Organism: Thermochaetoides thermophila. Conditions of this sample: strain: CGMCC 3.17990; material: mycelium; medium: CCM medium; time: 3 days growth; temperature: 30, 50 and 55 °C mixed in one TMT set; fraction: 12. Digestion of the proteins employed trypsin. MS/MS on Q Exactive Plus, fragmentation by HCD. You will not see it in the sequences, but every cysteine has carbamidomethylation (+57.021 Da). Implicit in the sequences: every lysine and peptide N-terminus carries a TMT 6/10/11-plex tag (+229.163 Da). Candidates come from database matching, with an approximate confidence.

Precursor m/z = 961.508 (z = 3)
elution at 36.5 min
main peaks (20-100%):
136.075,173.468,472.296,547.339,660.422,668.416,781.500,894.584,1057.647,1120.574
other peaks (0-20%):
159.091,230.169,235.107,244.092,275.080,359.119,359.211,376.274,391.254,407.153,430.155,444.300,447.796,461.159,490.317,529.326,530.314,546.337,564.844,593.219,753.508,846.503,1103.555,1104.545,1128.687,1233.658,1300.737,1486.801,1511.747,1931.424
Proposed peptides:
#1 EIPVLIYAGDADYICNWLGNK	0.99
Modifications: only the fixed ones | Intensity explained: 88% | Bond coverage: 17 of 20 | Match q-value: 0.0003 | Protein: Carboxypeptidase (CTHT_0026440, G0S6J5) | Species: Chaetomium thermophilum | Precursor neutral mass: 2881.502 Da | Order taken from the database: P3-V4, G9-D10, C15-N16
Peak labels: 136.075 immonium Y; 159.091 immonium W; 230.169 intact tag; 235.107 int(YA); 244.092 int(AGD); 275.080 int(CN); 359.119 int(GDAD); 359.211 b1; 376.274 y1; 407.153 int(YAGD); 444.300 a2; 461.159 int(CNW); 472.296 b2; 490.317 y2; 529.326 y3-H2O; 530.314 y3-NH3; 547.339 y3; 660.422 y4; 668.416 b4; 753.508 a5; 781.500 b5; 846.503 y5; 894.584 b6; 1057.647 b7; 1103.555 y7-NH3; 1120.574 y7; 1128.687 b8; 1233.658 y8; 1300.737 b10; 1486.801 b12; 1511.747 y10